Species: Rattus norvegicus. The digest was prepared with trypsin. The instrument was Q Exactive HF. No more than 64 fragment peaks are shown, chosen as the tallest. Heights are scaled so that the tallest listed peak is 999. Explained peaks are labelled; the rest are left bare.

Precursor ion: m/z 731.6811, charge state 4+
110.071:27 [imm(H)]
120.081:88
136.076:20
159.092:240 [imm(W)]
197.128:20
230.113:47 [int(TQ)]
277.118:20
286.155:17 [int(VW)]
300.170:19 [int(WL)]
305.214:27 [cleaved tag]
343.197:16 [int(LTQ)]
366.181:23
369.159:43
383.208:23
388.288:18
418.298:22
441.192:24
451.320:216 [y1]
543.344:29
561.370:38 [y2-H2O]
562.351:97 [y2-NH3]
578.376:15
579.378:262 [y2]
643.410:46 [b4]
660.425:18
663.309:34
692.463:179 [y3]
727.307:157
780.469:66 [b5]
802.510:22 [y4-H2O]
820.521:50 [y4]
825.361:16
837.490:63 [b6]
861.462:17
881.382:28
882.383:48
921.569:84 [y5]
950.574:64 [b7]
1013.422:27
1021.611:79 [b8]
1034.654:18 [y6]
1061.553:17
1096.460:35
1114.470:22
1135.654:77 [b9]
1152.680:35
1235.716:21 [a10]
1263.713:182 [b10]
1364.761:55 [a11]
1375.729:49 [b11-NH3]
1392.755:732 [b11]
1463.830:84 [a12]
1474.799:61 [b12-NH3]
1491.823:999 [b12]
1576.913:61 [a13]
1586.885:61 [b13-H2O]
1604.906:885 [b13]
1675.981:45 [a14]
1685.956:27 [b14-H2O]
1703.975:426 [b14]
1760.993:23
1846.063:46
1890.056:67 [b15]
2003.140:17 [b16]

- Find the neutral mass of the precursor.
  2922.695 Da = 4 × (m/z − 1.00728).

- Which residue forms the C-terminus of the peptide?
  It is lysine (K).

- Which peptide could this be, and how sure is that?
  [TMTpro]-AGPLHGLANQEVLVWLTQLQK[TMTpro]
ID confidence: high
Other candidates: none close

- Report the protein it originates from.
  Citrate synthase, mitochondrial (Cs, Q8VHF5), residues 297 to 317; it is shared, with other genes numbering 1.